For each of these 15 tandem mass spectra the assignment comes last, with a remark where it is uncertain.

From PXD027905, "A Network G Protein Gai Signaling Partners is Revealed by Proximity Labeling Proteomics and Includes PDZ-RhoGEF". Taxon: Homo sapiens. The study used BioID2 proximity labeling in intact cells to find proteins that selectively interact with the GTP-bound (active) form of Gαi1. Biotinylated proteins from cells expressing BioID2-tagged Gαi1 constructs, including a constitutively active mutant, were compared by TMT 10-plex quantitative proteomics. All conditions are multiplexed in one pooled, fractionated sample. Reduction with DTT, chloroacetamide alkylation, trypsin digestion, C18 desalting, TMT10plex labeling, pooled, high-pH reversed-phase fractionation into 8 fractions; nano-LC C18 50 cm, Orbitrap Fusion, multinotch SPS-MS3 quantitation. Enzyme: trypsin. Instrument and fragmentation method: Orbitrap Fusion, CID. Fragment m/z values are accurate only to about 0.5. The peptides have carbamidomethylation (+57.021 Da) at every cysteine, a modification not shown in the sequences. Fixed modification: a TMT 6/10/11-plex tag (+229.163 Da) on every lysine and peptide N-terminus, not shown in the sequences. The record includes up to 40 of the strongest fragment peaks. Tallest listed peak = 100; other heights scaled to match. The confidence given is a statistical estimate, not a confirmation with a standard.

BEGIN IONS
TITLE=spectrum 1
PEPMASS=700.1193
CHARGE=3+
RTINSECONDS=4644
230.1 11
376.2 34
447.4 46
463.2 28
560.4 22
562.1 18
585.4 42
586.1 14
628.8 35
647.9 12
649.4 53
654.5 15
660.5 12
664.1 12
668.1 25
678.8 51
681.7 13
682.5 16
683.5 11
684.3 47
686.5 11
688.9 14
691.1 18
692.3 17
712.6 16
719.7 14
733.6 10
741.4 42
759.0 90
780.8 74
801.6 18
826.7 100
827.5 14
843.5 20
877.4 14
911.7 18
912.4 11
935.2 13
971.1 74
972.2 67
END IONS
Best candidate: DVKPKPIADAK (99%)
PTMs: only the fixed ones
Cleavages seen: 6 of 10
Protein: Microtubule-associated protein 4 (MAP4, P27816)
Residues whose order the peaks leave open: V2-K3, P4-K5, P6-I7, A8-D9
What each peak is:
- y1, 376.2
- y2, 447.4
- y10^3, 585.4
- b5^2, 628.8
- y8^2, 649.4
- b6-H2O^2, 668.1
- b7^2, 733.6
- b3, 801.6
- b9^2, 826.7
- y6, 843.5
- y10^2, 877.4

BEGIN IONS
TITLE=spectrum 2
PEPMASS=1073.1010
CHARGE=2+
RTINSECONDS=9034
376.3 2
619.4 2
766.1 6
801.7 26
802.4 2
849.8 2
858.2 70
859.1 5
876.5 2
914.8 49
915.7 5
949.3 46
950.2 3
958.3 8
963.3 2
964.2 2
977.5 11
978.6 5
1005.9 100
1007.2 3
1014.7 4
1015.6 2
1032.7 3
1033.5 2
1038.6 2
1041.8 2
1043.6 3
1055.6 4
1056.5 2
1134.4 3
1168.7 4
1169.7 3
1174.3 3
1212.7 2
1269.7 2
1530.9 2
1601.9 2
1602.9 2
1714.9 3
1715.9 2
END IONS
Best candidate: YLLEQTPEQQAAILSLV (90%)
PTMs: only the fixed ones
Cleavages seen: 5 of 16
Protein: Interferon regulatory factor 9 (IRF9, Q00978)
Residues whose order the peaks leave open: Y1-L3, E4-Q5, P7-A12, L14-V17
What each peak is:
- b3, 619.4
- b12^2, 801.7
- b5, 876.5
- b6, 977.5
- b6 13C, 978.6
- y11, 1168.7
- y11 13C, 1169.7
- y12, 1269.7
- b12, 1601.9
- b12 13C, 1602.9
- b13, 1714.9
- b13 13C, 1715.9

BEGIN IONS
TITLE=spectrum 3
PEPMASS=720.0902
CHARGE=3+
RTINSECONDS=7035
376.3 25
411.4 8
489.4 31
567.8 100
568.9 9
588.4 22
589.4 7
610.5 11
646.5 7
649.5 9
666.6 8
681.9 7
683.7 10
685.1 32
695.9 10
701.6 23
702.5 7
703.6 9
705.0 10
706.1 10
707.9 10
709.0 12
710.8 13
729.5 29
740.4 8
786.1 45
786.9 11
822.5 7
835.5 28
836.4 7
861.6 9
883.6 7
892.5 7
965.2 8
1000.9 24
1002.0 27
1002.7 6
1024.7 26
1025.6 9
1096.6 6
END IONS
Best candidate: YKAPTDYCLVLK (99%)
PTMs: only the fixed ones
Cleavages seen: 8 of 11
Protein: Ras-associated and pleckstrin homology domains-containing protein 1 (RAPH1, Q70E73)
Residues whose order the peaks leave open: Y1-K2, P4-D6
What each peak is:
- y1, 376.3
- b3^2, 411.4
- y2, 489.4
- b6^2, 567.8
- y3, 588.4
- y3 13C, 589.4
- b7^2, 649.5
- y10-H2O^2, 695.9
- y4, 701.6
- y4 13C, 702.5
- y10^2, 705.0
- b8^2, 729.5
- b9^2, 786.1
- b10^2, 835.5
- y5, 861.6
- b5-NH3, 1002.7
- y6, 1024.7
- y6 13C, 1025.6

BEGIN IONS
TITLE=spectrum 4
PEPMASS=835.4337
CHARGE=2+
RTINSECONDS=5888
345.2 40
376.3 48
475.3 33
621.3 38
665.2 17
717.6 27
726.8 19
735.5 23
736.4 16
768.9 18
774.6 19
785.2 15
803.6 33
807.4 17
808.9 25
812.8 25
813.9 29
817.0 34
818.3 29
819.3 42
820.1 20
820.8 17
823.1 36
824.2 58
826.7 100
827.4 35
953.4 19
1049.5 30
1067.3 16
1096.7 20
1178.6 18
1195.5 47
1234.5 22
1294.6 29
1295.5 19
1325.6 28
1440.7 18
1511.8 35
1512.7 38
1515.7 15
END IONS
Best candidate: DFENSMNQVK (99%)
PTMs: only the fixed ones
Cleavages seen: 8 of 9
Protein: Enoyl-CoA delta isomerase 2 (ECI2, O75521)
Residues whose order the peaks leave open: S5-M6
What each peak is:
- b1, 345.2
- y1, 376.3
- y2, 475.3
- b3, 621.3
- y4, 717.6
- b4, 735.5
- precursor-H2O^2, 826.7
- precursor-NH3^2, 827.4
- b6, 953.4
- y7, 1049.5
- b7, 1067.3
- y8, 1178.6
- b8, 1195.5
- b9, 1294.6
- b9 13C, 1295.5
- y9, 1325.6

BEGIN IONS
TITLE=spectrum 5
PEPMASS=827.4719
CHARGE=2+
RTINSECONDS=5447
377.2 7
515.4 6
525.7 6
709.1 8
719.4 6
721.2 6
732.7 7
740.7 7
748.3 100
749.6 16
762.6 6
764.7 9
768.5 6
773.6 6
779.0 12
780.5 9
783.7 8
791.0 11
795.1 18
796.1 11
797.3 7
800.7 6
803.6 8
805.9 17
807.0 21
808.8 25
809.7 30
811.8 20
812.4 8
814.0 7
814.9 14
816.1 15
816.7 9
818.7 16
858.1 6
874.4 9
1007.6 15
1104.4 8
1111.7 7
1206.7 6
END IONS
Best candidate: FAAQNLHQNLIR (90%)
PTMs: only the fixed ones
Cleavages seen: 5 of 11
Protein: Integrin-linked kinase-associated serine/threonine phosphatase 2C (ILKAP, Q9H0C8)
Residues whose order the peaks leave open: A3-Q4, N5-L6, H7-Q8, N9-R12
What each peak is:
- b1, 377.2
- y4, 515.4
- y6-H2O, 762.6
- y6, 780.5
- precursor-H2O^2, 818.7
- b6, 874.4
- y8, 1007.6
- a8, 1111.7
- y10, 1206.7

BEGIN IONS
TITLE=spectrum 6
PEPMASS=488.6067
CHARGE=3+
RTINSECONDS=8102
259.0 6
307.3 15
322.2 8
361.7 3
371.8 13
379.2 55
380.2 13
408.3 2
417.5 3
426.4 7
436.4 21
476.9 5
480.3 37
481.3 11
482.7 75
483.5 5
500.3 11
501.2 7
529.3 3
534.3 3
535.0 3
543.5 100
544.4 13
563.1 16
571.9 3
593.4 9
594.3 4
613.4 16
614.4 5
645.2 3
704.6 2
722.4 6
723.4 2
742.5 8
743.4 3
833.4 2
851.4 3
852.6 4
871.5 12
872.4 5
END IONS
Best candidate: AQALEELTGFR (99%)
PTMs: only the fixed ones
Cleavages seen: 7 of 10
Protein: Proliferation marker protein Ki-67 (MKI67, P46013)
Residues whose order the peaks leave open: A1-A3, F10-R11
What each peak is:
- b4^2, 307.3
- y2, 322.2
- y6^2, 361.7
- b5^2, 371.8
- y3, 379.2
- y3 13C, 380.2
- y7^2, 426.4
- b6^2, 436.4
- y4, 480.3
- y4 13C, 481.3
- b3, 500.3
- b8-H2O^2, 534.3
- b8^2, 543.5
- b9-H2O^2, 563.1
- b9^2, 571.9
- y5, 593.4
- y5 13C, 594.3
- b4, 613.4
- b4 13C, 614.4
- y6, 722.4
- y6 13C, 723.4
- b5, 742.5
- b5 13C, 743.4
- y7-H2O, 833.4
- y7, 851.4
- b6, 871.5
- b6 13C, 872.4

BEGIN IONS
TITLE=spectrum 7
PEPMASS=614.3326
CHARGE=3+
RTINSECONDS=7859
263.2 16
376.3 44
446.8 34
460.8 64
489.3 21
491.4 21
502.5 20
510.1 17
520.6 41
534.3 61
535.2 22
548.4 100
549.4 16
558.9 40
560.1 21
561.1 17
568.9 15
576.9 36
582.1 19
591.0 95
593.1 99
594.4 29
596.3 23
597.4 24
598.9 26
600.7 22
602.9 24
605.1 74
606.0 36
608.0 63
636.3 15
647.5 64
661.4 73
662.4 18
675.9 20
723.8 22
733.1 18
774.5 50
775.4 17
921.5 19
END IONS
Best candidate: YGM[Oxidation]WHFLLGDK (99%)
PTMs: oxidation on M3
Cleavages seen: 7 of 10
Protein: NADH dehydrogenase [ubiquinone] 1 alpha subcomplex subunit 10, mitochondrial (NDUFA10, O95299)
Residues whose order the peaks leave open: Y1-M3, W4-H5
What each peak is:
- y1, 376.3
- b5^2, 460.8
- y2, 491.4
- b6^2, 534.3
- y3, 548.4
- y3 13C, 549.4
- b7-H2O^2, 582.1
- b7^2, 591.0
- b3, 597.4
- b8^2, 647.5
- y4, 661.4
- y4 13C, 662.4
- b9^2, 675.9
- y5, 774.5
- y5 13C, 775.4
- y6, 921.5

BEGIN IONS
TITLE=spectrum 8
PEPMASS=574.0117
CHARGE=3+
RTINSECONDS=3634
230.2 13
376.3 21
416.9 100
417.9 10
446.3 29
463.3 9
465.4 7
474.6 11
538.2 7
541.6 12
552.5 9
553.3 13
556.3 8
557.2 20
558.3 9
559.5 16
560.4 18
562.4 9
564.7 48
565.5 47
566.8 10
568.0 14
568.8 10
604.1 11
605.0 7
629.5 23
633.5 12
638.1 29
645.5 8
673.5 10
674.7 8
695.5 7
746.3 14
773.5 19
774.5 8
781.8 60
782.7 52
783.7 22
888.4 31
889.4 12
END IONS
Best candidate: TDQAQDVKK (99%)
PTMs: only the fixed ones
Cleavages seen: 6 of 8
Protein: Signal recognition particle 9 kDa protein (SRP9, P49458)
Residues whose order the peaks leave open: Q3-A4, V7-K8
What each peak is:
- y1, 376.3
- y3^2, 416.9
- b2, 446.3
- y4-H2O^2, 465.4
- y4^2, 474.6
- y5^2, 538.2
- b3-H2O, 556.3
- b3-NH3, 557.2
- b3-NH3 13C, 558.3
- y7^2, 638.1
- b4, 645.5
- y8^2, 695.5
- b5, 773.5
- b5 13C, 774.5
- b6, 888.4
- b6 13C, 889.4

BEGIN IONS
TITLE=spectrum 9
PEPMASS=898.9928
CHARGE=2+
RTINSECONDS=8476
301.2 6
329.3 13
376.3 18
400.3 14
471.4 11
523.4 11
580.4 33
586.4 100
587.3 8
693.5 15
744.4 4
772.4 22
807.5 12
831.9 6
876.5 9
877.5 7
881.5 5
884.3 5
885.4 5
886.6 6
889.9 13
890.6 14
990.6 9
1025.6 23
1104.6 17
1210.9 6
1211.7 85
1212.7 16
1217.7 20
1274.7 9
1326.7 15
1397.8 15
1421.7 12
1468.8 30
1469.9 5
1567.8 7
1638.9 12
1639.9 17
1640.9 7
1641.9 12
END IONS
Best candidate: VAADWMSNLGFK (99%)
PTMs: only the fixed ones
Cleavages seen: 10 of 11
Protein: Formin-like protein 1 (FMNL1, O95466)
Residues whose order the peaks leave open: M6-S7
What each peak is:
- a1, 301.2
- b1, 329.3
- y1, 376.3
- b2, 400.3
- b3, 471.4
- y2, 523.4
- y3, 580.4
- b4, 586.4
- b4 13C, 587.3
- y4, 693.5
- a5, 744.4
- b5, 772.4
- y5, 807.5
- y6-H2O, 876.5
- precursor-H2O^2, 889.9
- b7, 990.6
- y7, 1025.6
- b8, 1104.6
- y8, 1211.7
- y8 13C, 1212.7
- b9, 1217.7
- b10, 1274.7
- y9, 1326.7
- y10, 1397.8
- b11, 1421.7
- y11, 1468.8
- y11 13C, 1469.9

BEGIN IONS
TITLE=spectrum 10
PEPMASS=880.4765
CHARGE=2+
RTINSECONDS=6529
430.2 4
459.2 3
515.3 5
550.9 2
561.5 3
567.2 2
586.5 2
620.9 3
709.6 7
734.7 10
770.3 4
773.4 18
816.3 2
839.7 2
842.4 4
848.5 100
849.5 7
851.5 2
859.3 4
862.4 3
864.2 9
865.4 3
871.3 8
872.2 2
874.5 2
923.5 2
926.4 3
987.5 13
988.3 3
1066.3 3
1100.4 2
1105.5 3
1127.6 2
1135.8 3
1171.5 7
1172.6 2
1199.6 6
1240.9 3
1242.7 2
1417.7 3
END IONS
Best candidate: ISMPDVDLHM[Oxidation]K (98%)
PTMs: oxidation on M10
Cleavages seen: 4 of 10
Protein: Neuroblast differentiation-associated protein AHNAK (AHNAK, Q09666)
Residues whose order the peaks leave open: P4-L8, H9-K11
What each peak is:
- b2, 430.2
- b3, 561.5
- b5 or y4, 773.4
- y6 or b7, 987.5
- b8, 1100.4
- y8, 1199.6
- y10, 1417.7

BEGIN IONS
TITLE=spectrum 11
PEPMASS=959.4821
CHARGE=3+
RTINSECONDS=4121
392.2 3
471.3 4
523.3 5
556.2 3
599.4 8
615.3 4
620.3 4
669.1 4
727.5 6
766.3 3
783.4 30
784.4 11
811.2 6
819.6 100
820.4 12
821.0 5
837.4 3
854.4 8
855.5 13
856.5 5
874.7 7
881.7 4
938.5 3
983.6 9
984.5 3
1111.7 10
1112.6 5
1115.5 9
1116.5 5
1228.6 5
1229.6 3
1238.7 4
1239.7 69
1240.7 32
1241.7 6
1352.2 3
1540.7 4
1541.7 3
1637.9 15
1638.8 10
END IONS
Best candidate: QLQQQQQQPPSQLCTAPASSHER (99%)
PTMs: only the fixed ones
Cleavages seen: 13 of 22
Protein: PALM2-AKAP2 fusion protein (PALM2AKAP2, Q9Y2D5)
Residues whose order the peaks leave open: Q1-L2, P10-Q12, C14-T15, P17-A18, S19-R23
What each peak is:
- y7^2, 392.2
- b2, 471.3
- b3, 599.4
- y5, 615.3
- b8^2, 620.3
- b4, 727.5
- y7-NH3, 766.3
- y7, 783.4
- y7 13C, 784.4
- y15^2, 819.6
- y8, 854.4
- b5, 855.5
- b5 13C, 856.5
- b13^2, 881.7
- b6, 983.6
- b6 13C, 984.5
- b7, 1111.7
- b7 13C, 1112.6
- y10, 1115.5
- y10 13C, 1116.5
- y11, 1228.6
- y11 13C, 1229.6
- b8, 1239.7
- b8 13C, 1240.7
- y14, 1540.7
- y14 13C, 1541.7
- y15, 1637.9
- y15 13C, 1638.8

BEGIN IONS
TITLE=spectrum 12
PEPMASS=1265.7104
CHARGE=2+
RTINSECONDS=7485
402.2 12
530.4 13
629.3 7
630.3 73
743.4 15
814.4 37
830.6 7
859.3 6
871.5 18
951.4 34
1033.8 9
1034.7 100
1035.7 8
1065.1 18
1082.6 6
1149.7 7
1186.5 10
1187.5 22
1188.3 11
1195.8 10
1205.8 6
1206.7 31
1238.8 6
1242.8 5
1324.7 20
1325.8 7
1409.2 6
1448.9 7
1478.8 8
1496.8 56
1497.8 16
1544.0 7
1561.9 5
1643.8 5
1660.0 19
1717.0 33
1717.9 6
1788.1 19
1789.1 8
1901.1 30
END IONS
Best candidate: GDLDIAGPNLEGDFKGPK (99%)
PTMs: only the fixed ones
Cleavages seen: 12 of 17
Protein: Neuroblast differentiation-associated protein AHNAK (AHNAK, Q09666)
Residues whose order the peaks leave open: G1-D2, L3-D4, P8-N9, G16-K18
What each peak is:
- b2, 402.2
- y3, 530.4
- b4, 630.3
- b5, 743.4
- b6, 814.4
- y11^2, 830.6
- y12^2, 859.3
- b7, 871.5
- y14^2, 951.4
- y5, 1034.7
- y5 13C, 1035.7
- y16^2, 1065.1
- b9, 1082.6
- y6, 1149.7
- b10, 1195.8
- y7, 1206.7
- b11, 1324.7
- b11 13C, 1325.8
- y9, 1448.9
- b13-H2O, 1478.8
- b13, 1496.8
- b13 13C, 1497.8
- b14, 1643.8
- y11, 1660.0
- y12, 1717.0
- y12 13C, 1717.9
- y13, 1788.1
- y13 13C, 1789.1
- y14, 1901.1

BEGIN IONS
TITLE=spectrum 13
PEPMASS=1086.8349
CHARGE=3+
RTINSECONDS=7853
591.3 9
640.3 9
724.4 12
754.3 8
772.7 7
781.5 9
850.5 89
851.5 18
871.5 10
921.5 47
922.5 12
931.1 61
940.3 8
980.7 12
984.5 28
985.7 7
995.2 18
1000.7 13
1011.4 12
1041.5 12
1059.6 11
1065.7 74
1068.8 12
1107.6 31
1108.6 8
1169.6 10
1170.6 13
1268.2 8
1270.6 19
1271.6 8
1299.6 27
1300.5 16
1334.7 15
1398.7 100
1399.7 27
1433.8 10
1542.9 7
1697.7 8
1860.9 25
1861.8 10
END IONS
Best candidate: SYEDM[Oxidation]IGEEVPSDQYYWAPLAQHER (99%)
PTMs: oxidation on M5
Cleavages seen: 15 of 24
Protein: Catenin delta-1 (CTNND1, O60716)
Residues whose order the peaks leave open: S1-D4, P11-D13, P19-L20, A21-E24
What each peak is:
- b3-H2O, 591.3
- y5, 640.3
- b4, 724.4
- y12-H2O^2, 772.7
- y12^2, 781.5
- y7, 850.5
- y7 13C, 851.5
- b5, 871.5
- y8, 921.5
- y8 13C, 922.5
- y15^2, 931.1
- y16^2, 980.7
- b6, 984.5
- b15^2, 995.2
- b7, 1041.5
- y9, 1107.6
- y9 13C, 1108.6
- b17^2, 1169.6
- b8, 1170.6
- y21^2, 1268.2
- y10, 1270.6
- y10 13C, 1271.6
- b9, 1299.6
- b9 13C, 1300.5
- b10, 1398.7
- b10 13C, 1399.7
- y11, 1433.8
- b24^2, 1542.9
- b13, 1697.7
- y15, 1860.9
- y15 13C, 1861.8

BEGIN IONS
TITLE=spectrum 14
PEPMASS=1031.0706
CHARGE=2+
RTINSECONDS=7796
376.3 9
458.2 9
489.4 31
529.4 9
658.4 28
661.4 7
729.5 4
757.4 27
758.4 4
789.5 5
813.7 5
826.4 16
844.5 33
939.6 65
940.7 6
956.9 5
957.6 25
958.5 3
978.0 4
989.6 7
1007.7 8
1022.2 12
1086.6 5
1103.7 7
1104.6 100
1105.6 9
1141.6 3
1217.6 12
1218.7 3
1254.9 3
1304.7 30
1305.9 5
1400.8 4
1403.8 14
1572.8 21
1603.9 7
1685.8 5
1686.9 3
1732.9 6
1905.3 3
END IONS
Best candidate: VEAEVSLPSMQGDLK (99%)
PTMs: only the fixed ones
Cleavages seen: 13 of 14
Protein: Protein AHNAK2 (AHNAK2, Q8IVF2)
Residues whose order the peaks leave open: G12-D13
What each peak is:
- y1, 376.3
- b2, 458.2
- y2, 489.4
- b3, 529.4
- b4, 658.4
- y4, 661.4
- a5, 729.5
- b5, 757.4
- b5 13C, 758.4
- y5, 789.5
- b6-H2O, 826.4
- b6, 844.5
- b7-H2O, 939.6
- b7-H2O 13C, 940.7
- b7, 957.6
- b7 13C, 958.5
- y7-H2O, 989.6
- y7, 1007.7
- precursor-H2O^2, 1022.2
- y8-H2O, 1086.6
- y8, 1104.6
- y8 13C, 1105.6
- b9, 1141.6
- y9, 1217.6
- y9 13C, 1218.7
- y10, 1304.7
- y10 13C, 1305.9
- b11, 1400.8
- y11, 1403.8
- b13, 1572.8
- y13, 1603.9
- b14, 1685.8
- b14 13C, 1686.9
- y14, 1732.9

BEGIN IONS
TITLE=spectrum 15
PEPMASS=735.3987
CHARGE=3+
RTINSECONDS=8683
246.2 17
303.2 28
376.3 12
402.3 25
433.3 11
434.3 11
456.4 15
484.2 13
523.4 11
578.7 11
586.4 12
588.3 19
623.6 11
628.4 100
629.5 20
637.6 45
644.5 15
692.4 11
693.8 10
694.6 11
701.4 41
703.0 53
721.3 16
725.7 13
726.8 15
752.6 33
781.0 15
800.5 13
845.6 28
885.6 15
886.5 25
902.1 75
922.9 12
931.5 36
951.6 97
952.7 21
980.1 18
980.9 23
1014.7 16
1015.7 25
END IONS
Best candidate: MM[Oxidation]AIAPNVTVMVGELVGAR (55%); else M[Oxidation]MAIAPNVTVMVGELVGAR (45%)
Protein: Nucleolar protein 58 (NOP58, Q9Y2X3)
What each peak is, assuming the first:
- y2, 246.2
- y3, 303.2
- y4, 402.3
- b9^2, 588.3
- b10-H2O^2, 628.4
- b10^2, 637.6
- y6, 644.5
- b4, 692.4
- y7, 701.4
- b11^2, 703.0
- y14^2, 721.3
- b12^2, 752.6
- b13^2, 781.0
- y8, 800.5
- b14^2, 845.6
- b15^2, 902.1
- y18^2, 922.9
- y9, 931.5
- b16^2, 951.6
- b17^2, 980.1
- b18^2, 1015.7